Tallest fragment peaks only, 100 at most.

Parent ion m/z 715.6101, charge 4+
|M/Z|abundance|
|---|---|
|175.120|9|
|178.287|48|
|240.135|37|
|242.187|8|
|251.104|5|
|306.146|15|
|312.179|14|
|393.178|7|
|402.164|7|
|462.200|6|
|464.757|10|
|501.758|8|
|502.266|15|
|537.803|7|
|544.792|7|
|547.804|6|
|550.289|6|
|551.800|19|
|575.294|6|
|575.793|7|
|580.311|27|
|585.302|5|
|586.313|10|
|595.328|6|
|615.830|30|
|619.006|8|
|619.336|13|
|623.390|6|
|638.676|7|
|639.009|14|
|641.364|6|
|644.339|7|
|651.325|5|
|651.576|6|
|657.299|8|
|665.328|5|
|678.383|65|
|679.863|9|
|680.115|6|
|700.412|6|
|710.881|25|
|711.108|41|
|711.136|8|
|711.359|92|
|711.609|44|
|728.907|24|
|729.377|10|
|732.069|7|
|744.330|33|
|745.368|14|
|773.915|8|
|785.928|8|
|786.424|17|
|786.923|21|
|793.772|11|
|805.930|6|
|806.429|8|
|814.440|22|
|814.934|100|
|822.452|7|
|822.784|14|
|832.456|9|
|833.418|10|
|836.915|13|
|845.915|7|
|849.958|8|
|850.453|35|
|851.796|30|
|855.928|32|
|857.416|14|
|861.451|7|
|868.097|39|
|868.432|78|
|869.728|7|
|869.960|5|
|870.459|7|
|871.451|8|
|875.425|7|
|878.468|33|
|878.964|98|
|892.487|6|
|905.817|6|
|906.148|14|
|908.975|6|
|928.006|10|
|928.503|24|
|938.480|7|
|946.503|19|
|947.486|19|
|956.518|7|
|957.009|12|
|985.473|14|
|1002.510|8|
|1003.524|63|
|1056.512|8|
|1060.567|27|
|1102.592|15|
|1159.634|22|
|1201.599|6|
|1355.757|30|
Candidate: EKPTFVYHFPASQASLAQISTEDHR
Assignment confidence: 90%
Not ruled out: none
Modifications: none | Molecular formula: C128H191N35O40 | Precursor mass error: +4.4 ppm | Explained intensity: 30% | Bond coverage: 11 of 24
Marked peaks:
175.120 → y1
240.135 → b2-18
312.179 → y2
501.758 → b8^2
575.294 → b9^2
575.793 → b9^2 M+1
585.302 → y10^2
651.325 → y23^4
651.576 → y23^4 M+1
657.299 → y5
711.108 → parent-18^4
711.359 → parent-17^4
711.609 → parent-17^4 M+1
744.330 → y6
745.368 → internal PTFVYH
836.915 → b15-18^2
845.915 → b15^2
855.928 → y16^2
857.416 → y7
868.097 → y23^3
868.432 → y23^3 M+1
985.473 → y8
1002.510 → b8
1056.512 → y9
Probably mixed in: AAYSSGKPAIGVGAGNTPVVIDETADIKR/4 at m/z 715.14, with b3 306.146, b4 393.178, b7 665.328, y7 832.456, b9 833.418, b10 946.503, y8 947.486, b11 1003.524, y9 1060.567, b12 1102.592, y10 1159.634, y12 1355.757

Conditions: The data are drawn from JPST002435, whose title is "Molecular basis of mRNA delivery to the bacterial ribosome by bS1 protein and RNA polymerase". Taxon: Escherichia coli. The proteins had been digested by trypsin. Acquisition details: instrument Orbitrap Fusion Lumos, fragmentation HCD.